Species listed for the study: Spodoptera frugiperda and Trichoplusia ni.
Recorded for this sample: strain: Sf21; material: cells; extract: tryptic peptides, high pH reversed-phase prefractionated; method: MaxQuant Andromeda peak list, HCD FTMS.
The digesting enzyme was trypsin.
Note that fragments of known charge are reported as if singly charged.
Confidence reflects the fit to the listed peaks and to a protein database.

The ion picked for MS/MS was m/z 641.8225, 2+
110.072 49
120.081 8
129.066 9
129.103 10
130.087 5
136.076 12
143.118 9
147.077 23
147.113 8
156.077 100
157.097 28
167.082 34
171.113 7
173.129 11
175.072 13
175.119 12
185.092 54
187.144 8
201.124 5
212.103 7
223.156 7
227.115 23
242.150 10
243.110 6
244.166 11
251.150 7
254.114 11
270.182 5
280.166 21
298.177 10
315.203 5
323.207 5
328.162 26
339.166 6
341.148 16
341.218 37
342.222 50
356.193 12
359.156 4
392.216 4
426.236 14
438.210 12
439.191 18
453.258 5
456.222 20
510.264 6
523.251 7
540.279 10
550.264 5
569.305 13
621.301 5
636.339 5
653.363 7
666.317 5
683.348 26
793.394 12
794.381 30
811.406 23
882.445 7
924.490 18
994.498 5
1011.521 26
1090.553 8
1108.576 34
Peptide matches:
* SSPSIQNIQTAH [very high, 99%]
Elemental formula: C53H87N17O20; Calculated monoisotopic mass: 1281.6313 Da; Intensity explained: 72%; Cleavages seen: 10 of 11; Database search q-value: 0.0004; Measured neutral mass: 1281.630 Da; Termini: one end was not made by the enzyme; Residues whose order the peaks leave open: none
Identified fragments: y1 = 156.077 | internal SP = 185.092 | imm. H = 110.072 | y10 = 1108.576 | internal SP-H2O = 167.082 | y7-NH3 = 794.381 | internal SP-CO = 157.097 | y3 = 328.162 | y9 = 1011.521 | y6 = 683.348 | y2 = 227.115 | y7 = 811.406 | a2 = 147.077 | internal PSI-H2O = 280.166 | y4 = 456.222 | y8 = 924.490 | y4-NH3 = 439.191 | b4-H2O = 341.148 | internal PSIQ = 426.236 | y5 = 569.305 | b2 = 175.072 | internal IQN = 356.193 | y7-H2O = 793.394 | y4-H2O = 438.210 | internal SI-CO = 173.129 | b3-H2O = 254.114 | internal IQ = 242.150 | internal PSIQN = 540.279 | internal PSI = 298.177 | internal PSIQNI = 653.363 | internal QN = 243.110 | y9-NH3 = 994.498 | y6-NH3 = 666.317 | internal SI = 201.124 | b4 = 359.156